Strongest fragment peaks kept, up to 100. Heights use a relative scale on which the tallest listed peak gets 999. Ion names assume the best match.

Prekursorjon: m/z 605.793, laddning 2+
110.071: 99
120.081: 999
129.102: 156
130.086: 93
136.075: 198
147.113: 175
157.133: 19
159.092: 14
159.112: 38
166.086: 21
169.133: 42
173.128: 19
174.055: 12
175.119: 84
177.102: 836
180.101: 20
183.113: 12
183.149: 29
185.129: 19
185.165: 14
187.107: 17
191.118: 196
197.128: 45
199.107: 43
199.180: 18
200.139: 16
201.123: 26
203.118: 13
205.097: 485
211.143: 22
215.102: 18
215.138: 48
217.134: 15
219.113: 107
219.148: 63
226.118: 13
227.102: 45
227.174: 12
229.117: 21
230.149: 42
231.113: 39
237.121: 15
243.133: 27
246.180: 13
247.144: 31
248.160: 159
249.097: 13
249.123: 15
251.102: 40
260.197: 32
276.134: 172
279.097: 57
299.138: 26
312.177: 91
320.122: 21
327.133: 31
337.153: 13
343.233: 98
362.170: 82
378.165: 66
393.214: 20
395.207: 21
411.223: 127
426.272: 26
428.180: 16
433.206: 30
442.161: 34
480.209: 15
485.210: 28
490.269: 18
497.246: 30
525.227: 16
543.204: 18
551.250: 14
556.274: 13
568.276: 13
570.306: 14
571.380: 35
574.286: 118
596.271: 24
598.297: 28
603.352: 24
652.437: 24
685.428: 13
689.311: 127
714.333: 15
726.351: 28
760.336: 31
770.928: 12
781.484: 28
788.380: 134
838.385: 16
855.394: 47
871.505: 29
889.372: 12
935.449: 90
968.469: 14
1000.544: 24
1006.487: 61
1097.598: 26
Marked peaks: y1 147.113 | y2 248.160 | y3 411.223 | y4 574.286 | y5 689.311 | y6 788.380 | y7 935.449 | y8 1006.487 | b2 205.097 | b3 276.134 | y1-H2O 129.102 | y1-NH3 130.086 | y2-H2O 230.149 | y3-H2O 393.214 | y4-H2O 556.274 | y9-H2O^2 568.276 | a2 177.102 | int(VD-CO) 187.107 | int(FA-CO) 191.118 | int(VD) 215.102 | int(FA) 219.113 | int(FV-CO) 219.148 | int(FV) 247.144 | int(DY-CO) 251.102 | int(DY) 279.097 | int(YY-CO) 299.138 | int(YY) 327.133 | int(FVD) 362.170 | int(VDY) 378.165 | int(YYT) 428.180 | int(AFVD) 433.206 | int(DYY) 442.161 | int(DYYT) 543.204 | F immonium 120.081 | Y immonium 136.075
Putative IDs:
- GFAFVDYYTK, 99%
PTMs: none; Calculated mass: 1209.5706 Da; Bond coverage: 8 of 9; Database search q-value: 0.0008; Measured neutral mass: 1209.571 Da; Order not fixed by the main ion series: G1-F2

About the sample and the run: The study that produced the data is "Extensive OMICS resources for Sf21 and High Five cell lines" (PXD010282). The study covers Spodoptera frugiperda and Trichoplusia ni. The sample: strain: Sf21; material: cells; extract: tryptic peptides, high pH reversed-phase prefractionated; method: MaxQuant Andromeda peak list, HCD FTMS. The digesting enzyme was trypsin. The software merged each recognised isotope cluster into one peak at charge 1.